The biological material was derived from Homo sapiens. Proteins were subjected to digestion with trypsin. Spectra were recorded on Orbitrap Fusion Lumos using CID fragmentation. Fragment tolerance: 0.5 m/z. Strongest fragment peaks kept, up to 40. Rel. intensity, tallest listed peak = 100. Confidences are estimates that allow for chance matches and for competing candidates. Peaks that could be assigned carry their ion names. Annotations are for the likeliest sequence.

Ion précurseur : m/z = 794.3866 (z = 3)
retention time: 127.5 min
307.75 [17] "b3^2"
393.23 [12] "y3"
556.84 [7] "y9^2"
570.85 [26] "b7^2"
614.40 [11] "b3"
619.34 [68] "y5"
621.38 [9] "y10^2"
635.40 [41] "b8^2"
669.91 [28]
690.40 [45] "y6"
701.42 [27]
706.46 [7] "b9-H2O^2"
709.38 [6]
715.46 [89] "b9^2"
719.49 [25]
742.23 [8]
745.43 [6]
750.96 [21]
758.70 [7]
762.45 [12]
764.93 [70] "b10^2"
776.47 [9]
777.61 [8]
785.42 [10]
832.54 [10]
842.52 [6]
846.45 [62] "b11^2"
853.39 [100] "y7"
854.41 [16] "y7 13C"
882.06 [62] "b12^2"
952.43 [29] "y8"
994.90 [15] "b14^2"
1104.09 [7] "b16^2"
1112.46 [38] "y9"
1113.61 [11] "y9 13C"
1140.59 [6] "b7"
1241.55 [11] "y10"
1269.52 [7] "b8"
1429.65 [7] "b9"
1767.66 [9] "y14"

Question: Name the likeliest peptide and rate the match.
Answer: [+229.1629]-RLDYFSEEC[+57.0215]VYAPEAFR (0.99)